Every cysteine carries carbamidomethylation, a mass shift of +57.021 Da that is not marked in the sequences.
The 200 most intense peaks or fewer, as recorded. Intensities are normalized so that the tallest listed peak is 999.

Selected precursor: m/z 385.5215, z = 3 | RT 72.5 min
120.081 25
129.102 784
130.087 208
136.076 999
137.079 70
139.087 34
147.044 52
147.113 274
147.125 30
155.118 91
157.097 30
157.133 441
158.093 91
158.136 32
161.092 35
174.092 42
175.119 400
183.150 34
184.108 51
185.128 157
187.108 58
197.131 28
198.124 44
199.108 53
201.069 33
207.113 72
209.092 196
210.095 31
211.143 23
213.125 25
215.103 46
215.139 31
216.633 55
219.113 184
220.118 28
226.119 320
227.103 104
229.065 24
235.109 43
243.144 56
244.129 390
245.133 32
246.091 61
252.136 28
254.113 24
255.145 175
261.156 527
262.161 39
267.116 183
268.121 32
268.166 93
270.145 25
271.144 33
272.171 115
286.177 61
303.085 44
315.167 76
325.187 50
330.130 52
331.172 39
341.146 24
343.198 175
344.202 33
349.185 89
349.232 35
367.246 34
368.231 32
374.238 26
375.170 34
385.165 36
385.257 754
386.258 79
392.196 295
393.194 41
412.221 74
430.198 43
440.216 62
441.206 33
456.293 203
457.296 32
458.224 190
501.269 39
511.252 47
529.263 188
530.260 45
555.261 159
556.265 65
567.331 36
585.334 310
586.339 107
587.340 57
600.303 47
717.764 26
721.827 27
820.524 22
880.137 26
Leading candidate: KDVDAAYMNK, confident, 99%
Mods: none
Calculated monoisotopic mass: 1153.5438 Da
Bonds covered: 8 of 9
Peak annotations:
y1-H2O: 129.10
y1-NH3: 130.09
immonium Y: 136.08
immonium Y M+1: 137.08
y1: 147.11
int. DV-CO: 187.11
int. AY-CO: 207.11
int. DV: 215.10
b2-H2O: 226.12
b2-NH3: 227.10
int. AY: 235.11
y2-H2O: 243.14
b2: 244.13
b2 M+1: 245.13
int. MN: 246.09
y2: 261.16
y2 M+1: 262.16
b3-H2O: 325.19
int. DVD: 330.13
b3: 343.20
b3 M+1: 344.20
y3-NH3: 375.17
y3: 392.20
b4-H2O: 440.22
b4: 458.22
a5: 501.27
b5-H2O: 511.25
b5: 529.26
y4: 555.26
y4 M+1: 556.27
b6: 600.30

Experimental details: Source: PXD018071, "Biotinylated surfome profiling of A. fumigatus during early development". Taxonomy: Aspergillus fumigatus CEA10. Proteolysis: trypsin. Spectra from Q Exactive HF.